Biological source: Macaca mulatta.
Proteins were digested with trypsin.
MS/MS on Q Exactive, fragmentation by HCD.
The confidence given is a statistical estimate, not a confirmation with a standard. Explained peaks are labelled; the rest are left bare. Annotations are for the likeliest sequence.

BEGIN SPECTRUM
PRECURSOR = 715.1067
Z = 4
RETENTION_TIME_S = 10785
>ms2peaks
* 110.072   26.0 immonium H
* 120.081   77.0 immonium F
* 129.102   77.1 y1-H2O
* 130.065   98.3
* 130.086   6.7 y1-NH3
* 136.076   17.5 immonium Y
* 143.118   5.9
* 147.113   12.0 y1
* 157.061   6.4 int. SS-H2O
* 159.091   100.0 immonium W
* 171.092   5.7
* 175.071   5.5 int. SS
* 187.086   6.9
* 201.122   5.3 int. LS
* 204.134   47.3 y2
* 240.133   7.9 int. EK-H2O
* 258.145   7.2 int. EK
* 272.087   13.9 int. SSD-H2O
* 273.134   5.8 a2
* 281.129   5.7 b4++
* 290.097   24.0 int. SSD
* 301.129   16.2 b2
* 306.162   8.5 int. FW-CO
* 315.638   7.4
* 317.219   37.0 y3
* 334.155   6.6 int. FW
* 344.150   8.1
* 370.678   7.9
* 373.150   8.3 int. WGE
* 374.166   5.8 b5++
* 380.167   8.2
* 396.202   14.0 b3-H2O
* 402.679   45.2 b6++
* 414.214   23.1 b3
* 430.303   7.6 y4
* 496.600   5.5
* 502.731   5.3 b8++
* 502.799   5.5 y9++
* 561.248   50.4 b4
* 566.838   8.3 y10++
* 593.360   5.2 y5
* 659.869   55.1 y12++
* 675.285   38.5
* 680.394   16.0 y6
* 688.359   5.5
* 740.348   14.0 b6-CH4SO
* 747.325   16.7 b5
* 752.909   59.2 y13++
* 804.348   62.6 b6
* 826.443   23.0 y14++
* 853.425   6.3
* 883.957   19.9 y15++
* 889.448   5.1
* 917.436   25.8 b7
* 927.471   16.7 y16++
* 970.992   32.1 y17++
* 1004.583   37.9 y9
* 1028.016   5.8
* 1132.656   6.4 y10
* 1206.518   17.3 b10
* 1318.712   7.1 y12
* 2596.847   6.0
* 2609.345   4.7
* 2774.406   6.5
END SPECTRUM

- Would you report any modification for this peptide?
  Yes, it has oxidation on M4.

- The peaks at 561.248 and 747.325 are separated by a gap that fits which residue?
  The spacing comes out at 186.077. That corresponds to tryptophan (W), residue mass 186.079.

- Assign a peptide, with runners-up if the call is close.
  HYLM[+15.9949]WGLSSDFWGEKPNLSYIIGK, probability 99%